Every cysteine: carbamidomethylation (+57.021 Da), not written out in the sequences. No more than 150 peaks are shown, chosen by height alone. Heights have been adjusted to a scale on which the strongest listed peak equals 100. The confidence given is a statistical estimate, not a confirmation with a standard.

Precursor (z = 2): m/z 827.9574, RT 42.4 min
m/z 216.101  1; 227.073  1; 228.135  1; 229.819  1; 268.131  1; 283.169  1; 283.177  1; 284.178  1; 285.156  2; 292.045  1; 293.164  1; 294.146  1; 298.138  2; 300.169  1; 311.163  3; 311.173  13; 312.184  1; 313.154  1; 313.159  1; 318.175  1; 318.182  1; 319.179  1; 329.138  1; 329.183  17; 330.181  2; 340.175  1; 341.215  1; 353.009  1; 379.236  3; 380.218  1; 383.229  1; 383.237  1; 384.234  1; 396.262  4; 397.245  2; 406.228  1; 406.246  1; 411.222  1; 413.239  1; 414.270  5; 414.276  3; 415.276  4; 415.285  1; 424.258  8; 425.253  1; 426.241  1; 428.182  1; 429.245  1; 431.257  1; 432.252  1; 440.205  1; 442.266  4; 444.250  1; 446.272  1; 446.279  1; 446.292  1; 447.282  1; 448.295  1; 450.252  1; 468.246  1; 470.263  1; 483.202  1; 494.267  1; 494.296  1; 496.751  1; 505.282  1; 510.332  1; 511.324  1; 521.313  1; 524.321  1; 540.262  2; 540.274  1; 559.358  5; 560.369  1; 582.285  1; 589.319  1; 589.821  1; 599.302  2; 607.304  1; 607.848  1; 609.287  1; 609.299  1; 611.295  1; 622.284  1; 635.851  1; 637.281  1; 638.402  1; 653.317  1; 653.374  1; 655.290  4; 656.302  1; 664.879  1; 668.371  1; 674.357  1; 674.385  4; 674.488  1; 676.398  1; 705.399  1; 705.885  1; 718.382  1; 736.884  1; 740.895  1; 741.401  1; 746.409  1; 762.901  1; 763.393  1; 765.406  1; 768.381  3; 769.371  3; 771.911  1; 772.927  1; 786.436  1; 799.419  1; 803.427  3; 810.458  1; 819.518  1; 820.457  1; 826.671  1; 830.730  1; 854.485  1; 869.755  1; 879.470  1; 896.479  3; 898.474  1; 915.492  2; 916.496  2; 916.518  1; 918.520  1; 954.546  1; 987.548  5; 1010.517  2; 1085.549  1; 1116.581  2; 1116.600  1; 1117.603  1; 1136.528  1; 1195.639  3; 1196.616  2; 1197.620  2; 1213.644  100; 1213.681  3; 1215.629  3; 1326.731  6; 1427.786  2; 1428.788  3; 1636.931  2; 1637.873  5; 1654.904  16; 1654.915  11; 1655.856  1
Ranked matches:
  LNTIPEAIEDLKNGK - 99%
PTMs: none
Molecular formula: C72H123N19O25
From protein: 3,4-dihydroxy-2-butanone 4-phosphate synthase (ribB, A0A3M7TIF2)
Species: Chryseobacterium nematophagum
Neutral mass: 1653.900 Da
Residues the ladder does not order: L1-N2, N13-K15
Fragment assignments:
1213.644: y11
329.183: b3
1654.904: precursor
311.173: b3-H2O
424.258: b4-H2O
1326.731: y12
987.548: y9
414.270: a4
559.358: y5
655.290: internal PEAIED
674.385: y6
442.266: b4
803.427: y7
1195.639: y11-H2O
1428.788: y13 13C
298.138: internal PEA
1196.616: y11-NH3
1197.620: y11-NH3 13C
1116.581: y10
1427.786: y13
916.518: y8
228.135: b2
446.272: y4
411.222: internal IPEA
300.169: y3-H2O
318.175: y3
429.245: y4-NH3
216.101: internal NT
762.901: y14-NH3 2+
521.313: b5-H2O
705.885: y13-NH3 2+
450.252: y8-NH3 2+

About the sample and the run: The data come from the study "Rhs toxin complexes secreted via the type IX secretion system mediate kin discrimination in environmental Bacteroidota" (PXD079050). The sample under study is from Chryseobacterium nematophagum. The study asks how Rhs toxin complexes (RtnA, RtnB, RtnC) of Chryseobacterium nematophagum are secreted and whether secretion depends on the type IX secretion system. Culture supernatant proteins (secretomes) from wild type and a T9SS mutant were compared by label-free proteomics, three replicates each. The digestion used trypsin. Instrument | timsTOF HT.